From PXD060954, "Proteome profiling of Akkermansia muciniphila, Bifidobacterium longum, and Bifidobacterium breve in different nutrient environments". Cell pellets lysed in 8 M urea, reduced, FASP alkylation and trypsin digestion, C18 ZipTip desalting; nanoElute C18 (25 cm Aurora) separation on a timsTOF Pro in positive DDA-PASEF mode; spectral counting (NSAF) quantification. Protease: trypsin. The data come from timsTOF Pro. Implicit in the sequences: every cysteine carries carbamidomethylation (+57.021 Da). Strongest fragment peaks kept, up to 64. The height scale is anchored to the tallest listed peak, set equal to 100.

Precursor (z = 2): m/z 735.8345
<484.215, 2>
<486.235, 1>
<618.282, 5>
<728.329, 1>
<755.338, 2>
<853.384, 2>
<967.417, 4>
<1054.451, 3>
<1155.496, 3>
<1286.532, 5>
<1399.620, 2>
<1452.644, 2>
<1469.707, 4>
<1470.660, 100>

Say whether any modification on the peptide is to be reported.
No.

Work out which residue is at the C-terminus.
Arginine, i.e. R.

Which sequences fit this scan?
{"AIMTSPDHPSGSDR": 0.99}

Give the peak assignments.
y6 618.282
y7 755.338
y9 967.417
y9^2 484.215
y10 1054.451
y11 1155.496
y12 1286.532
y13 1399.620
b8 853.384
b5-H2O 486.235
parent 1470.660

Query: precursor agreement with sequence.
The m/z calculates to 735.8357, so the error is -1.7 ppm.

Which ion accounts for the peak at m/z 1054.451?
That peak, m/z 1054.451, is y10: the last 10 residues (SPDHPSGSDR), charge 1+.

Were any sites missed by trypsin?
Count: 0.